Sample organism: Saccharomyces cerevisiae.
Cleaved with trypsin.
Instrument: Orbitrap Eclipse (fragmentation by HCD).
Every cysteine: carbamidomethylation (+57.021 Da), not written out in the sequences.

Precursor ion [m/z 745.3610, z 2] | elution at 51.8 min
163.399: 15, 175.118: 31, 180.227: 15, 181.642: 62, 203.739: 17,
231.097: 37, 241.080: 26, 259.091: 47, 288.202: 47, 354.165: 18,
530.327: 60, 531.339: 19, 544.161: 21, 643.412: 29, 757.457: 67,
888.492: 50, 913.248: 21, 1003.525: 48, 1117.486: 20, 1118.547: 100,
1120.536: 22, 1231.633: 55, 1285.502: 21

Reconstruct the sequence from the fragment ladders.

Precursor m/z 745.3610 at 2+ works out to 1488.707 Da neutral mass.

Stepping through the y ions from the C-terminus, beginning from water plus a proton (19.018):
y1 175.118: +156.100 = R
y2 288.202: +113.084 = L/I
y4 530.327: +242.125 = a gap that could be E + L/I, or K + N
y5 643.412: +113.085 = L/I
y6 757.457: +114.045 = N
y7 888.492: +131.035 = M
y8 1003.525: +115.033 = D
y9 1118.547: +115.022 = D
y10 1231.633: +113.086 = L/I
Intact peptide (MH+) less the final y ion: 258.08 = perhaps E + E

Putting the steps together: [258.08 Da]LDDMNL[242.125 Da]LR. This is not a full sequence. Mass does not tell L from I, so L stands for either.

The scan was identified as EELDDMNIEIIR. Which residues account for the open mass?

258.08 = EE (calculated 258.085)
242.125 = EI (calculated 242.127)
Peptide mass: 1488.713 Da (calculated).

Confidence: very strong, 99%
Ions assigned: y1 +R 175.118, y2 +I 288.202, y4 +EI 530.327, y5 +I 643.412, y6 +N 757.457, y7 +M 888.492, y8 +D 1003.525, y9 +D 1118.547, y10 +L 1231.633, b2 +EE 259.091, b2-H2O 241.080, b3-H2O 354.165, a2 231.097